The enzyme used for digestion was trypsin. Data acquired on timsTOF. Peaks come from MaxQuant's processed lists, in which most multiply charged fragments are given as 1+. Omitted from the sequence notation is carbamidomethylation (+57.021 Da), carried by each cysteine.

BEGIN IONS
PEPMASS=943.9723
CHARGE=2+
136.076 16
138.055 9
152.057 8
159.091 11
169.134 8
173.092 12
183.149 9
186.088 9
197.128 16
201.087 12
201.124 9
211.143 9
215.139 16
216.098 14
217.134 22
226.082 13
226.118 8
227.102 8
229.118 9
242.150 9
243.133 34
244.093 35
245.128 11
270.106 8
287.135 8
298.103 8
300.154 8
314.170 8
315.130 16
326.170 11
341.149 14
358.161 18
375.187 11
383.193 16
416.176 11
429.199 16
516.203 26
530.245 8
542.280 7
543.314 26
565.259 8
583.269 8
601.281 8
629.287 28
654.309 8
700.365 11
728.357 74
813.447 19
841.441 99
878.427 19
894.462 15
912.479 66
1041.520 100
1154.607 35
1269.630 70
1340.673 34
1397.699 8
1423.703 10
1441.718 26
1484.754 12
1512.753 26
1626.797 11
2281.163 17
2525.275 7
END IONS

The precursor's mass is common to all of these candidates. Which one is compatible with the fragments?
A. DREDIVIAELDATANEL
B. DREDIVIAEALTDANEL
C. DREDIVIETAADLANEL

The answer is A.

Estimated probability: 99%
Assignments: 173.092 internal AT | 186.088 internal AN | 201.087 internal AE | 201.124 internal DI-CO | 216.098 internal NE-CO | 226.082 internal NE-H2O | 229.118 internal DI | 243.133 y2-H2O | 244.093 internal NE | 287.135 internal TAN | 300.154 internal LDA | 314.170 internal IAE | 315.130 internal ANE | 358.161 y3-NH3 | 375.187 y3 | 416.176 internal TANE | 429.199 y4-NH3 | 516.203 b4 | 530.245 y5-NH3 | 601.281 y6-NH3 | 629.287 b5 | 700.365 a6 | 728.357 b6 | 813.447 a7 | 841.441 b7 | 878.427 b16(2+) | 894.462 b8-H2O | 912.479 b8 | 1041.520 b9 | 1154.607 b10 | 1269.630 b11 | 1340.673 b12 | 1423.703 b13-H2O | 1441.718 b13 | 1484.754 a14 | 1512.753 b14 | 1626.797 b15